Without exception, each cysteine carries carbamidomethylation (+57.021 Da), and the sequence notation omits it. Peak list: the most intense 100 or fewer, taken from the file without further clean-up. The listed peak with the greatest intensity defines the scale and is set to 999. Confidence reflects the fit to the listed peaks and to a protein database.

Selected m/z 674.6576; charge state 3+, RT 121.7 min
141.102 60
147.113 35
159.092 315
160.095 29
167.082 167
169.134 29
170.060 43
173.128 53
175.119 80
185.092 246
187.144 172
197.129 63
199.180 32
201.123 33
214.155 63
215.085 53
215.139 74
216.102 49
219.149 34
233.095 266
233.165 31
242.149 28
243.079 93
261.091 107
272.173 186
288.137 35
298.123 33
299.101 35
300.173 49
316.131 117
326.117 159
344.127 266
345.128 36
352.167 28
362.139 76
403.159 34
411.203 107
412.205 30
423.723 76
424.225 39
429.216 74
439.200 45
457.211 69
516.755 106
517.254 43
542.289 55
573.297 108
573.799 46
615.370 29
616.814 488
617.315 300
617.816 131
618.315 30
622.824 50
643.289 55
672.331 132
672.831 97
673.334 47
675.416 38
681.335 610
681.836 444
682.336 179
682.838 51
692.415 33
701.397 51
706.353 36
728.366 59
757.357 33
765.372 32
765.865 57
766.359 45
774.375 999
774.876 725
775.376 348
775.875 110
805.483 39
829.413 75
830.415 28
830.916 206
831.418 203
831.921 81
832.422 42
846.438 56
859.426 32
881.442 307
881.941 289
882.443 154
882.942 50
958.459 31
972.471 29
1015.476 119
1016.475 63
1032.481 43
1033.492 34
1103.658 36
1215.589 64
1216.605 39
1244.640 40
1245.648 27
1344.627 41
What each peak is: 159.092 (imm. W), 160.095 (imm. W M+1), 173.128 (SL-CO internal), 175.119 (y1), 187.144 (TL-CO internal), 197.129 (TL-H2O internal), 201.123 (SL internal), 215.139 (TL internal), 233.095 (a2), 243.079 (b2-H2O), 261.091 (b2), 272.173 (y2), 288.137 (TW internal), 300.173 (LW internal), 316.131 (WE internal), 344.127 (b3-H2O), 345.128 (b3-H2O M+1), 362.139 (b3), 403.159 (WES internal), 411.203 (LWE-H2O internal), 412.205 (LWE-H2O internal M+1), 423.723 (y6++), 424.225 (y6++ M+1), 429.216 (LWE internal), 457.211 (b4-H2O), 516.755 (y8++), 517.254 (y8++ M+1), 542.289 (y4-NH3), 573.297 (y9++), 573.799 (y9++ M+1), 616.814 (y10++), 617.315 (y10++ M+1), 617.816 (y10++ M+2), 618.315 (y10++ M+3), 643.289 (b5-H2O), 672.331 (y11-H2O++), 672.831 (y11-H2O++ M+1), 673.334 (y11-H2O++ M+2), 681.335 (y11++), 681.836 (y11++ M+1), 682.336 (y11++ M+2), 682.838 (y11++ M+3), 728.366 (y5-NH3), 765.372 (y12-H2O++), 765.865 (y12-NH3++), 774.375 (y12++), 774.876 (y12++ M+1), 775.376 (y12++ M+2), 775.875 (y12++ M+3), 829.413 (y6-NH3), 830.415 (y6-NH3 M+1), 830.916 (y13++), 831.418 (y13++ M+1), 831.921 (y13++ M+2), 832.422 (y13++ M+3), 846.438 (y6), 881.442 (y14++), 881.941 (y14++ M+1), 882.443 (y14++ M+2), 882.942 (y14++ M+3), 958.459 (y7-NH3), 1015.476 (y8-NH3), 1016.475 (y8-NH3 M+1), 1215.589 (y10-NH3), 1344.627 (y11-NH3)
Rank 1: EMTLWESLGETWMRPR (confident, 99%)
Modifications: none
Formula: C89H136N24O26S2
Intensity explained: 84%
Protein match: Epidermal growth factor receptor kinase substrate 8-like protein 2 (Eps8l2, Q99K30)
Residues: 391-406
Protein's organism: Mus musculus

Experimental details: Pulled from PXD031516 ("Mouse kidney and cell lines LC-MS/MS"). The specimen is from Mus musculus. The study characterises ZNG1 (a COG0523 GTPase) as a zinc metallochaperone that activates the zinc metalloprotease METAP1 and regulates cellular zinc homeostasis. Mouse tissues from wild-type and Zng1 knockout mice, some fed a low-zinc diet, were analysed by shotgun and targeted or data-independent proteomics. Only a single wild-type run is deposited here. The sample: genotype: wild type. The proteins had been digested by trypsin. Fragmentation by HCD.